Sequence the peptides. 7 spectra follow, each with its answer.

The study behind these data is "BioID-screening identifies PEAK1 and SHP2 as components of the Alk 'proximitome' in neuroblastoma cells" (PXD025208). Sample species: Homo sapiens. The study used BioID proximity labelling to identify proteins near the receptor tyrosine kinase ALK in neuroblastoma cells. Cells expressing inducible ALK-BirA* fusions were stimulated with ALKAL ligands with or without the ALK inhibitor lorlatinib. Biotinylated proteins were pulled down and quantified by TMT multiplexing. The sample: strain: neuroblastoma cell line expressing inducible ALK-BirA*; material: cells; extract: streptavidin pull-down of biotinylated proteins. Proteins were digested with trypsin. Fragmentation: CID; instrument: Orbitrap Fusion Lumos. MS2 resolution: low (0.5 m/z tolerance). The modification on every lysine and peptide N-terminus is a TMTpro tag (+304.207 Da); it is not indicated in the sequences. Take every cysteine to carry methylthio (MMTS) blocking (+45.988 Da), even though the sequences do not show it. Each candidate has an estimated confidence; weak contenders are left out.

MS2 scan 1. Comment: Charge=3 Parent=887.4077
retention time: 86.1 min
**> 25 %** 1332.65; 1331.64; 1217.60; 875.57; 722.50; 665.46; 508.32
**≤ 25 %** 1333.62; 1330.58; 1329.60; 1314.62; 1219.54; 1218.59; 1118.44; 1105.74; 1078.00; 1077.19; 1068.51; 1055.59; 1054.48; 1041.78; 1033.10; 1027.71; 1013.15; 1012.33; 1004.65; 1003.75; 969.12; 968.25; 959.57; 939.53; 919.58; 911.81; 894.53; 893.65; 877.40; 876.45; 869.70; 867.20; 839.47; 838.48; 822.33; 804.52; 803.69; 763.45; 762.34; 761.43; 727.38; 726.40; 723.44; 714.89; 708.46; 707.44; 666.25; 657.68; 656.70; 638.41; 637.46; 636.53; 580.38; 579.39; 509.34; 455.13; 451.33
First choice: TSTIMTDYNPNY(ph)CFAGK
Match probability: 0.99
Peaks accounted for:
m/z 451.33: y1
m/z 508.32: y2
m/z 579.39: y3
m/z 726.40: y4
m/z 875.57: y5
m/z 1118.44: y6
m/z 1329.60: y8
m/z 665.46: y8^2+
m/z 722.50: y9^2+
m/z 911.81: y12^2+
m/z 707.44: b4
m/z 838.48: b5
m/z 939.53: b6
m/z 1054.48: b7
m/z 1217.60: b8
m/z 1331.64: b9
m/z 714.89: b10^2+
m/z 893.65: b12^2+
m/z 1041.78: b14^2+
m/z 1077.19: b15^2+
m/z 1105.74: b16^2+
m/z 1314.62: b9-NH3
m/z 509.34: y2 13C
m/z 580.38: y3 13C
m/z 727.38: y4 13C
m/z 839.47: b5 13C
m/z 876.45: y5 13C
m/z 1055.59: b7 13C
m/z 1218.59: b8 13C
m/z 1332.65: b9 13C

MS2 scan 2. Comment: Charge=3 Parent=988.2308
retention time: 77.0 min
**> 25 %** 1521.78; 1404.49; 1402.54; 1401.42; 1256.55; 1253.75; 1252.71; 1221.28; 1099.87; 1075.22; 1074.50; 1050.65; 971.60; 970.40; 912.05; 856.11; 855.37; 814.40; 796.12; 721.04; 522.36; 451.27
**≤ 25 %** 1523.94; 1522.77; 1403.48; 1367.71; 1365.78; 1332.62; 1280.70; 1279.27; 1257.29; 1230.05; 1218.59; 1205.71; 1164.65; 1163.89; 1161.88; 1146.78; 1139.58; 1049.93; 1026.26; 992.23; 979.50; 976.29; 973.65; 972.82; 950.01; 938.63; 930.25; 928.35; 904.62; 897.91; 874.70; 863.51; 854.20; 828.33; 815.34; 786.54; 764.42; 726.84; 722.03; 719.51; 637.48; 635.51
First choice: TFSSSPPKPGDIFEVELAK with an M+1 precursor
Match probability: 0.99
Peaks accounted for:
m/z 451.27: y1
m/z 522.36: y2
m/z 635.51: y3
m/z 764.42: y4
m/z 863.51: y5
m/z 1139.58: y7
m/z 1252.71: y8
m/z 1367.71: y9
m/z 1521.78: y11
m/z 1026.26: y13^2+
m/z 1074.50: y14^2+
m/z 1161.88: y16^2+
m/z 814.40: b5
m/z 721.04: b8^2+
m/z 855.37: b11^2+
m/z 912.05: b12^2+
m/z 1049.93: b14^2+
m/z 1099.87: b15^2+
m/z 1256.55: b18^2+
m/z 815.34: b5 13C
m/z 1522.77: y11 13C

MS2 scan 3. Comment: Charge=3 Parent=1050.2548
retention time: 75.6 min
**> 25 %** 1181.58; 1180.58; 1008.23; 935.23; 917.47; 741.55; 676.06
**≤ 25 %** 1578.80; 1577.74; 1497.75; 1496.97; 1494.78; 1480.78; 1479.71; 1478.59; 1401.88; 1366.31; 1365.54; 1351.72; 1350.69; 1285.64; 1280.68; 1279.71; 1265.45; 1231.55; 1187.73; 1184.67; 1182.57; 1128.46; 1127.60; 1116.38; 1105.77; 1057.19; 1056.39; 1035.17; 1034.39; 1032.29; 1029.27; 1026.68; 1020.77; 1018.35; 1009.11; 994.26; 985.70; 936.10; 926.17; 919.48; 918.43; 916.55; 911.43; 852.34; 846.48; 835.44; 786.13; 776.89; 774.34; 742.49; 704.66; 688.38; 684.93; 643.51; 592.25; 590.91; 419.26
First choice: NPTASAAPLGTTLAVQAVPTAHSIVQATR with an M+1 precursor
Match probability: 0.98
Peaks accounted for:
m/z 774.34: y7
m/z 911.43: y8
m/z 1180.58: y11
m/z 590.91: y11^2+
m/z 1279.71: y12
m/z 1350.69: y13
m/z 676.06: y13^2+
m/z 1577.74: y15
m/z 1116.38: y22^2+
m/z 1365.54: y28^2+
m/z 419.26: b1
m/z 688.38: b4
m/z 846.48: b6
m/z 917.47: b7
m/z 1127.60: b9
m/z 1184.67: b10
m/z 1285.64: b11
m/z 786.13: b14^2+
m/z 835.44: b15^2+
m/z 935.23: b17^2+
m/z 776.89: b14-H2O^2+
m/z 926.17: b17-H2O^2+
m/z 918.43: b7 13C
m/z 1128.46: b9 13C
m/z 1181.58: y11 13C
m/z 1280.68: y12 13C
m/z 1351.72: y13 13C
m/z 1578.80: y15 13C

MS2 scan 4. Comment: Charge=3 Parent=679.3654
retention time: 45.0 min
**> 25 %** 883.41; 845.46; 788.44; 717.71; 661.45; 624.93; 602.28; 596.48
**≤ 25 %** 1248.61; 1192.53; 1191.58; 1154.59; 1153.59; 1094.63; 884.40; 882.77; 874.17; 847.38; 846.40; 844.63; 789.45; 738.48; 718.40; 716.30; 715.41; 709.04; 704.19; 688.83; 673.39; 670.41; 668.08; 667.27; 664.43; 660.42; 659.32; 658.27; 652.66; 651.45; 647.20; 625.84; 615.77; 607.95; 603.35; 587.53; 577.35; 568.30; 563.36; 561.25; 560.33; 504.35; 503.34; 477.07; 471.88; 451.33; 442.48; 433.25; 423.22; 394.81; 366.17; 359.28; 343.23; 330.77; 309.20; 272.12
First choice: QAVGGAGPPNPAIN(deam)GSAPR
Match probability: 0.90
Peaks accounted for:
m/z 272.12: y2
m/z 343.23: y3
m/z 602.28: y6
m/z 715.41: y7
m/z 883.41: y9
m/z 442.48: y9^2+
m/z 1094.63: y11
m/z 1191.58: y12
m/z 596.48: y12^2+
m/z 1248.61: y13
m/z 624.93: y13^2+
m/z 688.83: y15^2+
m/z 433.25: b1
m/z 504.35: b2
m/z 359.28: b5^2+
m/z 788.44: b6
m/z 394.81: b6^2+
m/z 845.46: b7
m/z 423.22: b7^2+
m/z 1153.59: b10
m/z 577.35: b10^2+
m/z 661.45: b12^2+
m/z 718.40: b13^2+
m/z 587.53: y12-H2O^2+
m/z 568.30: b10-H2O^2+
m/z 874.17: b17-H2O^2+
m/z 660.42: b4 or y14^2+
m/z 716.30: y7 13C
m/z 789.45: b6 13C
m/z 846.40: b7 13C
m/z 884.40: y9 13C
m/z 1154.59: b10 13C
m/z 1192.53: y12 13C

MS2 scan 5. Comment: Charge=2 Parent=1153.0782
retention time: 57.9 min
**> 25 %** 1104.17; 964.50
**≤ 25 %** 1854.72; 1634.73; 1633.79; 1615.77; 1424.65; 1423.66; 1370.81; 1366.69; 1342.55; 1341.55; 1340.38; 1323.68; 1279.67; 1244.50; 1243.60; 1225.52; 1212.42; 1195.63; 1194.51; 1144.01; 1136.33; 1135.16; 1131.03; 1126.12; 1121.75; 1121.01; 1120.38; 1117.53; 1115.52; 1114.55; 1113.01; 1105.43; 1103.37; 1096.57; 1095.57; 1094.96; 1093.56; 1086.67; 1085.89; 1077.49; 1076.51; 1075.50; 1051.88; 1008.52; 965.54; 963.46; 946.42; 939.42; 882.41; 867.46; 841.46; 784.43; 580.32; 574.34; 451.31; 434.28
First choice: EAS(ph)PLGSSVEPGTEEK
Match probability: 0.98
Peaks accounted for:
m/z 451.31: y1
m/z 580.32: y2
m/z 867.46: y5
m/z 964.50: y6
m/z 1093.56: y7
m/z 1279.67: y9
m/z 1366.69: y10
m/z 1423.66: y11
m/z 1633.79: y13
m/z 882.41: b5
m/z 939.42: b6
m/z 1341.55: b10
m/z 946.42: y6-H2O
m/z 1075.50: y7-H2O
m/z 1615.77: y13-H2O
m/z 574.34: b3-H3PO4
m/z 784.43: b5-H3PO4
m/z 841.46: b6-H3PO4
m/z 1095.57: b8-H2O
m/z 1114.55: b9-H3PO4
m/z 1194.51: b9-H2O
m/z 1243.60: b10-H3PO4
m/z 1323.68: b10-H2O
m/z 1104.17: precursor-H3PO4^2+
m/z 1144.01: precursor-H2O^2+
m/z 965.54: y6 13C
m/z 1096.57: b8-H2O 13C
m/z 1115.52: b9-H3PO4 13C
m/z 1195.63: b9-H2O 13C
m/z 1244.50: b10-H3PO4 13C
m/z 1342.55: b10 13C
m/z 1424.65: y11 13C
m/z 1634.73: y13 13C

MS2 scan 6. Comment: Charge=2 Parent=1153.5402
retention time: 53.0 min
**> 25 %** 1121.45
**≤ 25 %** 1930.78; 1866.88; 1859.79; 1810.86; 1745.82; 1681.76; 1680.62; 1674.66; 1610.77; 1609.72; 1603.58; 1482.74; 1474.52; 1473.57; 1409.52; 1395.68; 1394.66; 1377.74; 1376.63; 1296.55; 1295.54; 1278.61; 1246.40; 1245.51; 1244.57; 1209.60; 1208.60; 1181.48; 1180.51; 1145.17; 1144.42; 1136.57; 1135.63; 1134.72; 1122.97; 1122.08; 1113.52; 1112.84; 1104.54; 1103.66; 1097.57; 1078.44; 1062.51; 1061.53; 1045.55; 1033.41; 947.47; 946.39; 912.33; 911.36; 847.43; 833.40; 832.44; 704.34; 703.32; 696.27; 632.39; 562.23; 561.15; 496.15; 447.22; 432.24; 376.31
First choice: AANAAEN(deam)DFSVSQAEM(ox)SSR
Match probability: 0.90
Peaks accounted for:
m/z 696.27: y6
m/z 911.36: y8
m/z 1097.57: y10
m/z 1244.57: y11
m/z 1474.52: y13
m/z 1603.58: y14
m/z 1674.66: y15
m/z 1745.82: y16
m/z 1930.78: y18
m/z 376.31: b1
m/z 632.39: b4
m/z 703.32: b5
m/z 832.44: b6
m/z 1062.51: b8
m/z 1209.60: b9
m/z 1296.55: b10
m/z 1395.68: b11
m/z 1482.74: b12
m/z 1610.77: b13
m/z 1681.76: b14
m/z 1810.86: b15
m/z 1278.61: b10-H2O
m/z 1377.74: b11-H2O
m/z 1181.48: a9
m/z 912.33: y8 13C

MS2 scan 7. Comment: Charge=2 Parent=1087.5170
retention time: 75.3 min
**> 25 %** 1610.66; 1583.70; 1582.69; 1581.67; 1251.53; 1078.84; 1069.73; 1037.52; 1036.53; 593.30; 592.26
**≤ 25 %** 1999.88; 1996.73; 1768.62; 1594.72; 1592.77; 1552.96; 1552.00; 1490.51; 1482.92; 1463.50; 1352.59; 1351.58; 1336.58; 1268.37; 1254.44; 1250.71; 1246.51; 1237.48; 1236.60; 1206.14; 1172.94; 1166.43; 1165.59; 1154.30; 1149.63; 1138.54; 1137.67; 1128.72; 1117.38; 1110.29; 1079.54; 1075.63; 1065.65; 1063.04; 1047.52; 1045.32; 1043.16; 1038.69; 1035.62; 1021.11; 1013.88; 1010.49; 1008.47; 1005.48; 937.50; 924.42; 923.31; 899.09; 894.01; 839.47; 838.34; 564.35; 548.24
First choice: TGEPCVAELTEENFQR with an M+1 precursor
Match probability: 0.85
Other possibilities: TGEPCVAELTEEN(deam)FQR [0.05]; TGEPCVAELTEENFQ(deam)R [0.05]
The extra dalton could be deamidation or an isotope peak.
Peaks accounted for for the first candidate:
m/z 923.31: y7
m/z 1036.53: y8
m/z 1165.59: y9
m/z 1236.60: y10
m/z 1581.67: y13
m/z 592.26: b3
m/z 838.34: b5
m/z 937.50: b6
m/z 1008.47: b7
m/z 1137.67: b8
m/z 1250.71: b9
m/z 1351.58: b10
m/z 564.35: y4 or a3
m/z 1078.84: precursor-NH3^2+
m/z 924.42: y7 13C
m/z 1037.52: y8 13C
m/z 1166.43: y9 13C